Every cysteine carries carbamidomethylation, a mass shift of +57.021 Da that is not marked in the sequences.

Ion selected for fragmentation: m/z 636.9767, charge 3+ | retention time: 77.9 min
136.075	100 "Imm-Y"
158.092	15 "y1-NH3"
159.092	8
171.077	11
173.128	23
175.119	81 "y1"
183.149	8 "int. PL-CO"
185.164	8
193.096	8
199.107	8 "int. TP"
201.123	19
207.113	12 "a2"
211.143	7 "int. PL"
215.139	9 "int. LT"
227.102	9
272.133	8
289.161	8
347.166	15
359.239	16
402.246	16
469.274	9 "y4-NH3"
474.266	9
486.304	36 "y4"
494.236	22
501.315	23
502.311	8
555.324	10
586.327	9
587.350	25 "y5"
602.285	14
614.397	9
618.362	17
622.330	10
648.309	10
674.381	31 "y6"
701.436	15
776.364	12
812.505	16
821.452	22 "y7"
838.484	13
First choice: YADSNFGLGYFSTPLTR (fairly confident, 90%)
Formula: C88H125N21O27
Calculated mass: 1907.9054 Da
Precursor mass error: +1.5 ppm
Share of listed intensity explained: 51%
Cleavages seen: 5 of 16
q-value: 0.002
Source protein: Amine oxidase (LOC140685357, A0A6J3B5F3)
Position in protein: 377-393
Precursor neutral mass: 1907.908 Da
Order not shown by the fragments: Y1-Y10, P14-T16

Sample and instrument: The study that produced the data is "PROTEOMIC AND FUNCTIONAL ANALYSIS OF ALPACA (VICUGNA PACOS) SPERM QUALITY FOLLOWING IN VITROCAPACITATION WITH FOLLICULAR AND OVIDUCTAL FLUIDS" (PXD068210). Organism: Vicugna pacos. Conditions of this sample: material: follicular fluid; time: preovulatory (7-9 mm follicles). Digestion: trypsin. Spectra were acquired by HCD fragmentation; the instrument was Q Exactive.